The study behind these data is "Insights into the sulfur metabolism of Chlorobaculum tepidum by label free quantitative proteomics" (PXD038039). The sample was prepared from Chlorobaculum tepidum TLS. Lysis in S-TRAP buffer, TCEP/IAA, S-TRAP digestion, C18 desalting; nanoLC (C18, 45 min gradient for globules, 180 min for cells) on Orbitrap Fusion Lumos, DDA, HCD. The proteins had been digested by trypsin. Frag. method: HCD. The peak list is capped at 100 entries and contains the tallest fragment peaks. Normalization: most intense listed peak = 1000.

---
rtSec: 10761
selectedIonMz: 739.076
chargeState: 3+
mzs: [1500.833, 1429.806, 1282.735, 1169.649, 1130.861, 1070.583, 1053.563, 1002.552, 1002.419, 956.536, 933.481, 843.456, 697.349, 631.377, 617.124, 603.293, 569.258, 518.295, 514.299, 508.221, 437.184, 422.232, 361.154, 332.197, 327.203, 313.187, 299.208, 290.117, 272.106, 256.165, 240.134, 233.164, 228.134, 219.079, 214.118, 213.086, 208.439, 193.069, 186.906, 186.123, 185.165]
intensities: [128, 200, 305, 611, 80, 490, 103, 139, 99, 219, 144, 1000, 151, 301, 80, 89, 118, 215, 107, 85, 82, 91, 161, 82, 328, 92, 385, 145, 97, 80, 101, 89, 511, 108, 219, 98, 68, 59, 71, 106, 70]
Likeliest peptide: LGGVVASMAFIVNLPDIGGEKK
Match confidence: 99%
Other contenders: n/a
Molecular formula: C100H167N25O29S | Calculated mass: 2214.2082 Da | Explained intensity: 83% | Bonds covered: 11 of 21 | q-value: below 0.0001 | Protein match: Adenine phosphoribosyltransferase (apt, Q8KFM9) | Position in protein: 139-160 | Taxon: Chlorobaculum tepidum | Neutral mass: 2214.206 Da | Stretches of unproven order: L1-G3, V5-M8, P15-D16, G18-K22
Identified fragments:
186.123 → VN-28 internal
213.086 → PD internal
214.118 → VN internal
219.079 → SM internal
228.134 → b3
256.165 → GVV internal
272.106 → ASM-18 internal
290.117 → ASM internal
299.208 → a4
313.187 → GGVV internal
327.203 → b4
332.197 → AFI internal
361.154 → ASMA internal
422.232 → y8(2+)
437.184 → SMAF internal
518.295 → y5
569.258 → PDIGGE internal
631.377 → y6
843.456 → y8
933.481 → b10
956.536 → y9
1053.563 → y10-17
1070.583 → y10
1169.649 → y11
1282.735 → y12
1429.806 → y13
1500.833 → y14